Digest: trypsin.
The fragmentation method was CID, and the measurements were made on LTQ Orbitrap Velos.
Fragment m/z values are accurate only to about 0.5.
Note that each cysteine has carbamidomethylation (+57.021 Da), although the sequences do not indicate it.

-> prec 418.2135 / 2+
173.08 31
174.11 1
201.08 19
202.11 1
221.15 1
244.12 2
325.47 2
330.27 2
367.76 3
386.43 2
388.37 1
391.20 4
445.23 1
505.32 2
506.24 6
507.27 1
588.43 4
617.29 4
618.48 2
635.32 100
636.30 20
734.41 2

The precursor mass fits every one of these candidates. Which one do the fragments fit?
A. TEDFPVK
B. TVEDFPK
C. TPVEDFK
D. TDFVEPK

Best fit: B

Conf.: 99%
Peak assignments: y2 (244.12), y3 (391.20), y4 (506.24), y5 (635.32), y6 (734.41), y6²⁺ (367.76), b2 (201.08), b3 (330.27), b4 (445.23), y5-H2O (617.29), a2 (173.08), y4 13C (507.27), y5-H2O 13C (618.48), y5 13C (636.30)